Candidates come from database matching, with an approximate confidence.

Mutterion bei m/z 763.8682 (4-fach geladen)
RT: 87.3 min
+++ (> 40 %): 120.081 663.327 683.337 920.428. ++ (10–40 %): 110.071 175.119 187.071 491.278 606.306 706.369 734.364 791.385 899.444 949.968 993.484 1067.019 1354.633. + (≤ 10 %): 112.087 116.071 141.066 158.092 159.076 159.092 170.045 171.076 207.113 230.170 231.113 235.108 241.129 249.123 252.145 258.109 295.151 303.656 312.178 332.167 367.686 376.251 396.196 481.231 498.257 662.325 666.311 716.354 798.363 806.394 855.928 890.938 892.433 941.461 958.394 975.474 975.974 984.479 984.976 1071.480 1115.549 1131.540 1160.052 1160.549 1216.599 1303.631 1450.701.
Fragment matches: 175.119 = y1, 312.178 = y2, 498.257 = y3, 683.337 = y5, 798.363 = y6, 958.394 = y7, 1071.480 = y8, 1354.633 = y11, 806.394 = y13(2+), 855.928 = y14(2+), 899.444 = y15(2+), 949.968 = y16(2+), 993.484 = y17(2+), 1067.019 = y18(2+), 1131.540 = y19(2+), 1160.052 = y20(2+), 376.251 = b1, 491.278 = b2, 606.306 = b3, 663.327 = b4, 734.364 = b5, 791.385 = b6, 920.428 = b7, 158.092 = y1-17, 295.151 = y2-17, 481.231 = y3-17, 666.311 = y5-17, 890.938 = y15-17(2+), 941.461 = y16-17(2+), 984.479 = y17-18(2+), 984.976 = y17-17(2+), 716.354 = b5-18, 706.369 = a5, 892.433 = a7, 159.076 = int GE-28, 187.071 = int GE, 207.113 = int FS-28, 235.108 = int FS, 258.109 = int AGE, 110.071 = immonium H, 112.087 = immonium R-17, 120.081 = immonium F, 159.092 = immonium W, 1160.549 = y20(2+) iso1
Assignment: [TMTpro]-ADDGAGEFSTSVTRPSVLC[Carbamidomethyl]DGQWHR
ID confidence: 99%
Modifications: a TMTpro tag on the N-terminus and carbamidomethylation on C19
Formula: C123[13C]7H199N37[15N]2O44S
Precursor error: +0.2 ppm
Cleavages seen: 20 of 24
From protein: Laminin subunit alpha-5 (LAMA5, O15230)
Measured neutral mass: 3051.444 Da

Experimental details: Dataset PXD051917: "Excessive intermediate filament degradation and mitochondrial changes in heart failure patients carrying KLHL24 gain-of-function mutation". The sample derives from Homo sapiens. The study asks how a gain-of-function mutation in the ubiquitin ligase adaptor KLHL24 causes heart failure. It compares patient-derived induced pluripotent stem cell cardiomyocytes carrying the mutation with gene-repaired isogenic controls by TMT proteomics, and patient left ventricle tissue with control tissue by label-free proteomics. Proteolytic enzyme: trypsin. Instrument: Orbitrap Exploris 480; fragmentation: HCD.